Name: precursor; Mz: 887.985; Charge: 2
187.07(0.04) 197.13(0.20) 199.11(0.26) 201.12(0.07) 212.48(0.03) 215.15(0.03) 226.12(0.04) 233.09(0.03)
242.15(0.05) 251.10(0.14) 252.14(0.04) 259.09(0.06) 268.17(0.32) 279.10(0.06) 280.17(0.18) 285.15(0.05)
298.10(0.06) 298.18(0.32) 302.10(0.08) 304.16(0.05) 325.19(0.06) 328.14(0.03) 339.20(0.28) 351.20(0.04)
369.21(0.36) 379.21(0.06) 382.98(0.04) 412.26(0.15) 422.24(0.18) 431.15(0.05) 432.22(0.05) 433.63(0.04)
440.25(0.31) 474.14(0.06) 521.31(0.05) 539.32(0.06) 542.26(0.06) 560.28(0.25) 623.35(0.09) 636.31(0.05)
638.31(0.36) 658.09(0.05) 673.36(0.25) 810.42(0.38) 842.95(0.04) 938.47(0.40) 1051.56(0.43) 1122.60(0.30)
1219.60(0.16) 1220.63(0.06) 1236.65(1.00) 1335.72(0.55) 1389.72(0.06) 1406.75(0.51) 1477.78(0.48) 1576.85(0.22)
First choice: TPVAAVNALQHIQQER, probability 0.99
Modifications: none; Cleavages seen: 13 of 15; Protein: Uncharacterized protein (LMXM_06_0330, E9AKR1); Species: Leishmania mexicana; Precursor neutral mass: 1773.955 Da
Assignments: 197.13 -> int(PV), 199.11 -> b2, 242.15 -> int(LQ), 268.17 -> int(PVA), 280.17 -> b3-H2O, 298.18 -> b3, 304.16 -> y2, 339.20 -> int(PVAA), 351.20 -> b4-H2O, 369.21 -> b4, 379.21 -> int(LQH), 412.26 -> a5, 422.24 -> b5-H2O, 432.22 -> y3, 440.25 -> b5, 521.31 -> b6-H2O, 539.32 -> b6, 542.26 -> y4-H2O, 560.28 -> y4, 673.36 -> y5, 810.42 -> y6, 938.47 -> y7, 1051.56 -> y8, 1122.60 -> y9, 1219.60 -> y10-NH3, 1236.65 -> y10, 1335.72 -> y11, 1389.72 -> y12-NH3, 1406.75 -> y12, 1477.78 -> y13, 1576.85 -> y14

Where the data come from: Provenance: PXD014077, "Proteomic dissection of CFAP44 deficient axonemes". Sample: Leishmania mexicana MHOM/GT/2001/U1103. Recorded for this sample: strain: MHOM/GT/2001/U1103 Cas9 T7; material: flagellar skeletons (axonemes) of promastigotes; genotype: parental (Cas9 T7); extract: detergent- and salt-insoluble flagellar skeleton fraction. Proteolytic enzyme: trypsin. Tandem mass spectra were obtained on Q Exactive by means of HCD fragmentation.